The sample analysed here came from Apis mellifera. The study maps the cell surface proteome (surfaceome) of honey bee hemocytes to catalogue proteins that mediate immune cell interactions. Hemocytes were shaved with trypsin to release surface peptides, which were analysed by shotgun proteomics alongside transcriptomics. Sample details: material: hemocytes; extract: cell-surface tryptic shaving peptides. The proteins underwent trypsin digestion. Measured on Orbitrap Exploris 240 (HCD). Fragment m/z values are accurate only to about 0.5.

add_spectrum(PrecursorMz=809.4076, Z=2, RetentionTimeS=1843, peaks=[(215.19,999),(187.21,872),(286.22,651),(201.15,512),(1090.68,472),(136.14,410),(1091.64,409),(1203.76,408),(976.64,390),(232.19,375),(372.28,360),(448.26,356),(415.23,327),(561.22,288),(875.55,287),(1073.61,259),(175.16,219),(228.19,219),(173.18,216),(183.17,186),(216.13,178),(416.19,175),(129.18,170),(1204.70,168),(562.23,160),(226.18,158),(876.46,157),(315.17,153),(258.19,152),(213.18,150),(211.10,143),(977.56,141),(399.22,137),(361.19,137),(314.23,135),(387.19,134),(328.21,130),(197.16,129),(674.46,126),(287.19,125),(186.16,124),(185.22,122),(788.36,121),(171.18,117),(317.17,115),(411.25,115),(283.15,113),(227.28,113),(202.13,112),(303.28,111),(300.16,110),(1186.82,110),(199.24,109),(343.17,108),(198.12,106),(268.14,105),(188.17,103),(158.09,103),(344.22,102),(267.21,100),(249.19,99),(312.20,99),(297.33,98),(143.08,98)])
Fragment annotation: 175.16 y1 | 232.19 y2 | 361.19 y3 | 448.26 y4 | 561.22 y5 | 674.46 y6 | 788.36 y7 | 875.55 y8 | 976.64 y9 | 1090.68 y10 | 1203.76 y11 | 215.19 b2 | 286.22 b3 | 415.23 b4 | 1073.61 y10-NH3 | 197.16 b2-H2O | 268.14 b3-H2O | 187.21 a2 | 258.19 a3 | 387.19 a4 | 876.46 y8 iso1 | 977.56 y9 iso1 | 1091.64 y10 iso1 | 1204.70 y11 iso1
Suggested sequence: DVAELNTSNIISEGR [0.99]
Calculated monoisotopic mass: 1616.8006 Da; Precursor mass error: +0.0 ppm; Explained intensity: 56%; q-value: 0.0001; Source protein: Dentin matrix acidic phosphoprotein 1 (726589, A0A7M7GWG0); Residues: 444-458; Taxon: Apis mellifera